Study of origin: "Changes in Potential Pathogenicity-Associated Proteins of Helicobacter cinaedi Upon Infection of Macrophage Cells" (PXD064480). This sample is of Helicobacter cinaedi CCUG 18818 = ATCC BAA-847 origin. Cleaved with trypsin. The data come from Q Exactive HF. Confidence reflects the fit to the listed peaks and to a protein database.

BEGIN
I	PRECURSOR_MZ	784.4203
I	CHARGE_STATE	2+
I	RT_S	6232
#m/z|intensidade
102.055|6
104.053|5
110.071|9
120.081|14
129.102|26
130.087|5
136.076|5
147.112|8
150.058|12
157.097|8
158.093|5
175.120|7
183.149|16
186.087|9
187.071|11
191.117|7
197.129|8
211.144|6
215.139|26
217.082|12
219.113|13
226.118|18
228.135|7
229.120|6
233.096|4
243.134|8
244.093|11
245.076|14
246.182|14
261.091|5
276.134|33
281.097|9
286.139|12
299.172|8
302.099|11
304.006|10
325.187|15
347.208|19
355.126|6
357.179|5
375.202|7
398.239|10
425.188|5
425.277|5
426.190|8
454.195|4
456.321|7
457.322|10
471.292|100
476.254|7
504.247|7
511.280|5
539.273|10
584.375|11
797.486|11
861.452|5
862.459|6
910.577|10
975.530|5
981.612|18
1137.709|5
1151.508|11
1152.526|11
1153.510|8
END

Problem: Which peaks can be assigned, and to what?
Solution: {"102.055": "imm. E", "129.102": "y1-H2O", "130.087": "y1-NH3", "147.112": "y1", "217.082": "a2", "228.135": "int. GVA", "244.093": "int. GEG", "245.076": "b2", "246.182": "y2", "286.139": "int. EGV", "299.172": "int. ALN", "302.099": "b3", "325.187": "int. PQV", "357.179": "int. EGVA", "398.239": "int. VALN", "471.292": "y4", "584.375": "y5", "797.486": "y7", "910.577": "y8", "981.612": "y9", "1137.709": "y11"}

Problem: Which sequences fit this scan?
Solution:
- DEGEGVALNVIPQVK - 0.99

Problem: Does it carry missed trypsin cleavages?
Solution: None.

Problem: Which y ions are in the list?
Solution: y1, y2, y4, y5, y7, y8, y9 and y11.